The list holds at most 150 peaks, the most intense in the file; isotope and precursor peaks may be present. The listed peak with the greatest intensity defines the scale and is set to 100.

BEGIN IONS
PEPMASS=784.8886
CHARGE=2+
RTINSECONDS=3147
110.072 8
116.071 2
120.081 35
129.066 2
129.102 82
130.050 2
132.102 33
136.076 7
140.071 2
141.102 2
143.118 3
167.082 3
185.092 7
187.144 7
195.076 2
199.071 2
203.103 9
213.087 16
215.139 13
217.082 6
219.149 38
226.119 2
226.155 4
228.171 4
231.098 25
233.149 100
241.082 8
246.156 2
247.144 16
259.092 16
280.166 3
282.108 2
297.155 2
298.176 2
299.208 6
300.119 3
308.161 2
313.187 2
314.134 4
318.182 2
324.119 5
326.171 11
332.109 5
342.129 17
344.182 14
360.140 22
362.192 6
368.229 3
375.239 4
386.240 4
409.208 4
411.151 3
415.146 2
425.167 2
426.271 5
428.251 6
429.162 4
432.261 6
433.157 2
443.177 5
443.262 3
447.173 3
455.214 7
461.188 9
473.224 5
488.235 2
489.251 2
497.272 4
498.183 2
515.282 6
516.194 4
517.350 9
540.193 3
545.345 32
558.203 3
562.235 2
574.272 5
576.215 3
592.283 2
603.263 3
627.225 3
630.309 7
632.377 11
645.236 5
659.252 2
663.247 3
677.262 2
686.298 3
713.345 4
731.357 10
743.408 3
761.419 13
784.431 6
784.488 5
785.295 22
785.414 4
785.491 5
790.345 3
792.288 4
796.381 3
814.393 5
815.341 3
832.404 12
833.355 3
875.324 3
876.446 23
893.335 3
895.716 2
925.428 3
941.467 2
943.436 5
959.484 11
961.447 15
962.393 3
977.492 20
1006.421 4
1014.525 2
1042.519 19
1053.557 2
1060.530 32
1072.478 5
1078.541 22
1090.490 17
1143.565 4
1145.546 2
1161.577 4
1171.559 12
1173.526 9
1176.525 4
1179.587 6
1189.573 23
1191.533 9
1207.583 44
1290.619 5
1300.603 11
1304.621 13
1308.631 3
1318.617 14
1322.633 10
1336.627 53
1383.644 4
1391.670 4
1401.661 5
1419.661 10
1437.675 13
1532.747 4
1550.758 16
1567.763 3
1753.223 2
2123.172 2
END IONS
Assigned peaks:
132.10 y1 +L
233.15 y2 +T
362.19 y3 +E
592.28 y5 +TE
1322.63 y12
247.14 b2 +FV
375.24 b3 +K
432.26 b4 +G
545.35 b5 +L
632.38 b6 +S
761.42 b7 +E
876.45 b8 +D
977.49 b9 +T
489.25 b9 2+
1078.54 b10 +T
1207.58 b11 +E
1336.63 b12 +E
1437.68 b13 +T
215.14 y2-H2O
344.18 y3-H2O
473.22 y4-H2O
574.27 y5-H2O
790.35 y7-H2O
1006.42 y9-H2O
1176.53 y11-H2O
1304.62 y12-H2O
743.41 b7-H2O
959.48 b9-H2O
1060.53 b10-H2O
1189.57 b11-H2O
1318.62 b12-H2O
1419.66 b13-H2O
219.15 a2
517.35 a5
1179.59 a11
1308.63 a12
185.09 internal TT-H2O
199.07 internal SE-H2O
203.10 internal TT
213.09 internal TE-H2O
217.08 internal SE
228.17 internal VK
231.10 internal TE
241.08 internal EE-H2O
259.09 internal EE
299.21 internal KGL
332.11 internal SED
342.13 internal TEE-H2O
360.14 internal TEE
386.24 internal KGLS
433.16 internal SEDT
447.17 internal EDTT
461.19 internal TTEE
120.08 F immonium
Hits:
1) FVKGLSEDTTEETL | 99%
Elemental formula: C68H109N15O27 | Calculated monoisotopic mass: 1567.7617 Da | Mass error: +0.6 ppm | Share of listed intensity explained: 61% | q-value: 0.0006 | Source protein: Nucleolin (NCL, P19338) | Residues: 575-588

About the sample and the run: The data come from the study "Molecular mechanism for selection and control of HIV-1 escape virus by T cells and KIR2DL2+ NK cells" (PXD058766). Species listed for the study: Homo sapiens and Human immunodeficiency virus 1. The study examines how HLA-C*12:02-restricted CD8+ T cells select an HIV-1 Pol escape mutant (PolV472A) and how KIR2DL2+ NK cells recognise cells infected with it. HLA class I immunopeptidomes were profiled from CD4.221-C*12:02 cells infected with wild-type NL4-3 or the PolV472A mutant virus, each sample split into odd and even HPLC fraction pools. The peptides were measured without protease digestion. The peptides were measured on Q Exactive HF.